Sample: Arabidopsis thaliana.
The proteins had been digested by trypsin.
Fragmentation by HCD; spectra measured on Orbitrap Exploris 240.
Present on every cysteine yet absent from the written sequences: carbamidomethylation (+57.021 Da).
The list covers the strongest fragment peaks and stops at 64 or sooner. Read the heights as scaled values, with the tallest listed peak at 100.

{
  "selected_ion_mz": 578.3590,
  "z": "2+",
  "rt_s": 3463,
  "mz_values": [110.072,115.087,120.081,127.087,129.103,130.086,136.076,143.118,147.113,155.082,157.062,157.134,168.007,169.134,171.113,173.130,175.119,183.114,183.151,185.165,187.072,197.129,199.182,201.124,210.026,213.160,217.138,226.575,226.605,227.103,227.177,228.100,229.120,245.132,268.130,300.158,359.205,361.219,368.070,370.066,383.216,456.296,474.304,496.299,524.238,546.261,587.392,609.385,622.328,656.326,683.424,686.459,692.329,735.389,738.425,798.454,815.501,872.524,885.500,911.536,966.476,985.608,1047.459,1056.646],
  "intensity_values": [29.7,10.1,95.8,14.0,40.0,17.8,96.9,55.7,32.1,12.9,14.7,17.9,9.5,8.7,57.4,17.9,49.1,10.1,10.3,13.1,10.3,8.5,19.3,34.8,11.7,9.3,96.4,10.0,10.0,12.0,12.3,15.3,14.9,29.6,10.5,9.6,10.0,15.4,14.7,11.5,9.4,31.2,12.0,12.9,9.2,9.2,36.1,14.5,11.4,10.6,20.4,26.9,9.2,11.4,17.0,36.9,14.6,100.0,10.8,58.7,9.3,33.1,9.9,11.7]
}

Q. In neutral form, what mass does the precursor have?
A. From (m/z − 1.00728) × 2 we get 1154.703 Da.

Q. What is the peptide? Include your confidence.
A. VAIGQ(+0.98)VLLSVR
ID confidence: near certain

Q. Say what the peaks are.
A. a2 (143.12), b2 (171.11), y1 (175.12), int(IGQ(+0.98)) (300.16), y3 (361.22), y4-H2O (456.30), y4 (474.30), y5 (587.39), y6 (686.46), y7 (815.50), y8 (872.52), y9 (985.61), y10 (1056.65)

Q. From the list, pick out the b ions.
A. b2.